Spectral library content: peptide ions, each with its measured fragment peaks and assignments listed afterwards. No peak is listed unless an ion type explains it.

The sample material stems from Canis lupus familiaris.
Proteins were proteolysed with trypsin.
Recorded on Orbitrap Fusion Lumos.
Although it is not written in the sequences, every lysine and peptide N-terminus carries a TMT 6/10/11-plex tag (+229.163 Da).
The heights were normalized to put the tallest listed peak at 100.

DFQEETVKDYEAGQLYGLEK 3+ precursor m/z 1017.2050
230.170 ... 100 <intact tag>; 345.197 ... 31 <b1>;
376.276 ... 44 <y1>; 464.269 ... 11 <a2>;
492.265 ... 19 <b2>; 505.319 ... 19 <y2>;
620.323 ... 18 <b3>; 675.424 ... 54 <y4>;
749.368 ... 24 <b4>; 838.483 ... 27 <y5>;
857.446 ... 11 <b10(2+)>; 878.408 ... 22 <b5>;
951.565 ... 11 <y6>; 957.479 ... 13 <b12(2+)>;
961.449 ... 9 <b6-18>; 979.458 ... 25 <b6>;
1078.530 ... 16 <b7>; 1136.650 ... 17 <y8>;
1336.738 ... 11 <y10>; 1550.812 ... 69 <b9>;
1842.917 ... 31 <b11>; 1970.980 ... 12 <b13>;
2071.048 ... 15 <a14>; 2099.041 ... 31 <b14>;
2212.107 ... 13 <b15>; 2375.181 ... 9 <b16>
Conf.: 99%

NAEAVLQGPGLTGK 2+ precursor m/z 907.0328
230.170 ... 63 <intact tag>; 316.219 ... 7 <a1>;
344.213 ... 37 <b1>; 376.275 ... 13 <y1>;
387.255 ... 12 <a2>; 415.250 ... 27 <b2>;
433.297 ... 33 <y2>; 516.297 ... 10 <a3>;
534.346 ... 39 <y3>; 544.293 ... 73 <b3>;
587.336 ... 14 <a4>; 615.330 ... 100 <b4>;
647.429 ... 10 <y4>; 686.403 ... 17 <a5>;
714.399 ... 85 <b5>; 801.503 ... 49 <y6>;
827.483 ... 49 <b6>; 858.525 ... 83 <y7>;
955.541 ... 41 <b7>; 968.570 ... 6 <y8-18>;
969.559 ... 22 <y8-17>; 986.583 ... 26 <y8>;
1012.563 ... 17 <b8>; 1099.669 ... 29 <y9>;
1166.645 ... 6 <b10>; 1198.733 ... 11 <y10>;
1269.766 ... 10 <y11>
Conf.: 99%